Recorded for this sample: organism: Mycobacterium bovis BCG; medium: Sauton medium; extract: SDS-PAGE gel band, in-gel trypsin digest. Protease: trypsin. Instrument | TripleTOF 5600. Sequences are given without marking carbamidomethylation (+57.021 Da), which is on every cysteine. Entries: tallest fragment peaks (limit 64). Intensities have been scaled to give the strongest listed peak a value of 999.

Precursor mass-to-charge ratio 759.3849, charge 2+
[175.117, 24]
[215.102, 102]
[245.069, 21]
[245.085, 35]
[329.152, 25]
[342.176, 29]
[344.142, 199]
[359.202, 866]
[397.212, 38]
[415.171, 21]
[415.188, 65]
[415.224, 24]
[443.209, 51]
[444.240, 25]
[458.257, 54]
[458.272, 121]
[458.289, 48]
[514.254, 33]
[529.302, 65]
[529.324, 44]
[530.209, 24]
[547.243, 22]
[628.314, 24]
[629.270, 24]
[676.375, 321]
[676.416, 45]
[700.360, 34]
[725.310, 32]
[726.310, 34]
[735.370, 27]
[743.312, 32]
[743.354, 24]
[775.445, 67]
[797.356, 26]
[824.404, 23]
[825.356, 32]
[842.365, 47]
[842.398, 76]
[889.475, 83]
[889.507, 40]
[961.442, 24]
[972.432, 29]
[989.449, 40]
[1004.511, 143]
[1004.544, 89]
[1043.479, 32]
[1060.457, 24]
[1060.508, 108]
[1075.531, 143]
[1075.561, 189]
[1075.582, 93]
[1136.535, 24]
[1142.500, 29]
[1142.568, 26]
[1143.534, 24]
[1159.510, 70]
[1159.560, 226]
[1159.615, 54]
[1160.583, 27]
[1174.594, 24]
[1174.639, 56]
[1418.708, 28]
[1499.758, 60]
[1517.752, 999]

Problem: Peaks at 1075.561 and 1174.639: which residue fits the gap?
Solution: The match is valine (V): gap 99.078, residue mass 99.068.

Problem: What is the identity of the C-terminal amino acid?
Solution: Arginine, symbol R.

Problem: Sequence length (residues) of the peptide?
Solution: 14 residues long.

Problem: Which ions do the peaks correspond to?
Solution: y1 +R (175.117), y3 +PS (359.202), y4 +V (458.272), y5 +A (529.302), y6 +F (676.375), y7 +V (775.445), y8 +N (889.475), y9 +D (1004.511), y10 +A (1075.561), y11 +V (1174.639), y13 +DE (1418.708), b2 +VD (215.102), b3 +E (344.142), b4 +V (443.209), b5 +A (514.254), b6 +D (629.270), b7 +N (743.312), b8 +V (842.398), b9 +F (989.449), b10 +A (1060.508), b11 +V (1159.560), y3-NH3 (342.176), b7-H2O (725.310), b8-NH3 (825.356), b9-NH3 (972.432), b10-NH3 (1043.479), precursor (1517.752)

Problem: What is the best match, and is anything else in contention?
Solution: VDEVADNVFAVPSR (prob. 0.99)

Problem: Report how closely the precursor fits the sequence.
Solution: Referenced to the computed m/z of 759.3834, the error is +2.0 ppm.

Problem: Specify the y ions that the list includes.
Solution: y1, y3, y4, y5, y6, y7, y8, y9, y10, y11 and y13.

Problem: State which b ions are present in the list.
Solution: b2, b3, b4, b5, b6, b7, b8, b9, b10 and b11.